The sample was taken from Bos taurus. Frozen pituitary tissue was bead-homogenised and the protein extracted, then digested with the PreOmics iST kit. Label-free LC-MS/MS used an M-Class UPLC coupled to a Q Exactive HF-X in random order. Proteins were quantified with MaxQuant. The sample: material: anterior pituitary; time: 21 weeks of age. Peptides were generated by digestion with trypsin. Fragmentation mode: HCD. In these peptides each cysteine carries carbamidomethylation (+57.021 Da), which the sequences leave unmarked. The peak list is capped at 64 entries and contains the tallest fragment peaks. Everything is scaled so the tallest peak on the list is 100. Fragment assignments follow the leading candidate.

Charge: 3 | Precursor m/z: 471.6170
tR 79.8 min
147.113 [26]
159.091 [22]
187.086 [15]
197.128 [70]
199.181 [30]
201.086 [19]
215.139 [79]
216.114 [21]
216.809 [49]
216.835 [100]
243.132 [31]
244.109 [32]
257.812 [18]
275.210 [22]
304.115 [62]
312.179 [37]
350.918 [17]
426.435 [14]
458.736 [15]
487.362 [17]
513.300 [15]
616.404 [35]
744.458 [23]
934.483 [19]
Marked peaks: y1 +K (147.113) | y2 +K (275.210) | y4 +VL (487.362) | y5 +E (616.404) | y6 +Q (744.458) | b2 +EL (243.132) | a2 (215.139)
First choice: ELIEALQEVLKK (0.99)
PTMs: none; Elemental formula: C64H113N15O20; Monoisotopic mass: 1411.8286 Da; Measured neutral mass: 1411.829 Da